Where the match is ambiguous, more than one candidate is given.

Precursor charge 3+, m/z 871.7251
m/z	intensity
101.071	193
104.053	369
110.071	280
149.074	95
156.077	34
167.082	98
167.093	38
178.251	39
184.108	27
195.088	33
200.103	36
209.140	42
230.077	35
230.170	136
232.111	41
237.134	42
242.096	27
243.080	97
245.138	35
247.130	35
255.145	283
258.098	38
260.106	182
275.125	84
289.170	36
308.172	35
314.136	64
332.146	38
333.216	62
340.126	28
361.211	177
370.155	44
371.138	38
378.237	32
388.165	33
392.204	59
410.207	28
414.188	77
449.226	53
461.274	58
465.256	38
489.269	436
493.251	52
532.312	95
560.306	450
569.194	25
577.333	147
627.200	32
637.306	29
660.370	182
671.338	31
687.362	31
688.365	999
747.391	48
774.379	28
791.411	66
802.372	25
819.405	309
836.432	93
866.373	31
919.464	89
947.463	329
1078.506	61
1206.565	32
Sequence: [TMT6plex]-MQAQMQMQMQGGDGDGGALGHHV
Posterior probability: 0.99
Modified residues: a TMT 6/10/11-plex tag on the N-terminus
Monoisotopic mass: 2612.1555 Da
Precursor mass error: -0.8 ppm
Share of listed intensity explained: 80%
Bonds covered: 12 of 22
Protein match: Septin-2 (SEPTIN2, Q15019)
Organism: Homo sapiens
Peak assignments:
mz,ion
688.365,b_4
560.306,b_3
489.269,b_2
104.053,imm M
947.463,b_6
819.405,b_5
255.145,y_2
110.071,imm H
101.071,imm Q
260.106,int QM
660.370,a_4
361.211,b_1
230.170,cleaved tag
532.312,a_3
919.464,a_6
275.125,int HH
791.411,a_5
333.216,a_1
1078.506,b_7
392.204,y_3
461.274,a_2
449.226,y_4
747.391,y_8
237.134,y_2-H2O
232.111,int QM-CO
332.146,int GHH
167.093,int GH-CO
200.103,int QA
230.077,int GGD
247.130,int HH-CO
308.172,int LGH
388.165,int QMQ
195.088,int GH
1206.565,b_8
671.338,b_4-NH3
802.372,b_5-NH3

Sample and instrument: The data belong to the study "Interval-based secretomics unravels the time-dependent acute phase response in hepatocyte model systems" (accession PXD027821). Source species: Homo sapiens. Conditions of this sample: material: secretome (cell culture supernatant). Proteins were cut into peptides with trypsin. Note that the instrument was Q Exactive.